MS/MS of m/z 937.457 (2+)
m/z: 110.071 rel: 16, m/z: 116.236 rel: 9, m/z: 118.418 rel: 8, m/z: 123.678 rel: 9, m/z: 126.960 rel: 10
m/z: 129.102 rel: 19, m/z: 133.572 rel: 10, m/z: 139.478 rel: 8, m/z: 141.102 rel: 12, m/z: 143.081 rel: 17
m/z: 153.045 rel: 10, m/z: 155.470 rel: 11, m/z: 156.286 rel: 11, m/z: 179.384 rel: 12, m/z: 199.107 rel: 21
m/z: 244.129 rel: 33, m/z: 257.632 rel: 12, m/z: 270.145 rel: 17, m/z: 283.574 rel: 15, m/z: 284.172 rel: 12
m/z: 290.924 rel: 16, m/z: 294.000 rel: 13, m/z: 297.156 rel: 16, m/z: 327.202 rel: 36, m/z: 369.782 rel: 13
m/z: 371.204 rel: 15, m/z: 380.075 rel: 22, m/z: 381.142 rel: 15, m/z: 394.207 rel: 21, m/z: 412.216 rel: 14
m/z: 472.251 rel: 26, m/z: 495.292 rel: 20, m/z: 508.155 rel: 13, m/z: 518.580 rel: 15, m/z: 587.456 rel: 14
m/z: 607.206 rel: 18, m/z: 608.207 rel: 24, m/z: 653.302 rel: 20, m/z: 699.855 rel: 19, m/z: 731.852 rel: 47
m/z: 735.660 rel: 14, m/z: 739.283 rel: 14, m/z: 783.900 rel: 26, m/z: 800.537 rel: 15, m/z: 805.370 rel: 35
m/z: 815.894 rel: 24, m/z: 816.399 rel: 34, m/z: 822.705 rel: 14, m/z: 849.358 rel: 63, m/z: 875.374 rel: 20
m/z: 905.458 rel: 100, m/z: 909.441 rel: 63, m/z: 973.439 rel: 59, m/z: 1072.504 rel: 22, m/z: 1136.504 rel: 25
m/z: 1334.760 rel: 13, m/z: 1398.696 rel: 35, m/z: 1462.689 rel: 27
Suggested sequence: AATPAPTKYPM[Oxidation]AGETSHK (confidence 0.90)
Mods: oxidation on M11
Intensity explained: 57%
Ion assignments:
mz,ion
110.071,Imm-H
129.102,y1-H2O
143.081,b2
244.129,b3
270.145,ATP internal
284.172,y2
327.202,PTK internal
371.204,y3
394.207,b5-H2O
412.216,b5
472.251,y4
495.292,PAPTK internal
699.855,y13-CH4SO^2
731.852,y13^2
783.900,y15-CH4SO^2
815.894,y15^2
816.399,y15^2+i
905.458,parent-CH4SO^2
909.441,y9-CH4SO
973.439,y9
1072.504,y10-CH4SO
1136.504,y10
1398.696,y13-CH4SO
1462.689,y13

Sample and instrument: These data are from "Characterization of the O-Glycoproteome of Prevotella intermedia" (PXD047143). Organism of origin: Prevotella intermedia ATCC 25611 = DSM 20706. The sample: strain: ATCC 25611. The digest was prepared with trypsin. These spectra were measured on Orbitrap Fusion Lumos.